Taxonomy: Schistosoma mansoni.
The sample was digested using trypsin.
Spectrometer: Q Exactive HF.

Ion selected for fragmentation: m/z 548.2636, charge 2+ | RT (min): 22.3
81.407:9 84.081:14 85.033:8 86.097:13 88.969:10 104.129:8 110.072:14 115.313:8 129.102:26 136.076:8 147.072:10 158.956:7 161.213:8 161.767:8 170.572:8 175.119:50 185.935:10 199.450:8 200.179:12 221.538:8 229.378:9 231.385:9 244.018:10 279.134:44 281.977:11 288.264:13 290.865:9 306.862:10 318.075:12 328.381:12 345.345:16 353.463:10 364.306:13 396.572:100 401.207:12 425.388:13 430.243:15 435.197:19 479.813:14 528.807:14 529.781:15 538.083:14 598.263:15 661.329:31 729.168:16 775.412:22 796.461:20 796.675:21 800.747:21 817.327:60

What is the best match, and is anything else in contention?
  YRDYPPER (prob. 95%)

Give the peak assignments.
y1 = 175.12 | y5 = 661.33 | b3 = 435.20 | b4 = 598.26 | imm Y = 136.08

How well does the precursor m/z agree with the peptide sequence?
The calculated value is m/z 548.2645, and the resulting error is -1.7 ppm.

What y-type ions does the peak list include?
y1 and y5.

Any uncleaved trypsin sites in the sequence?
missed=1; after R2.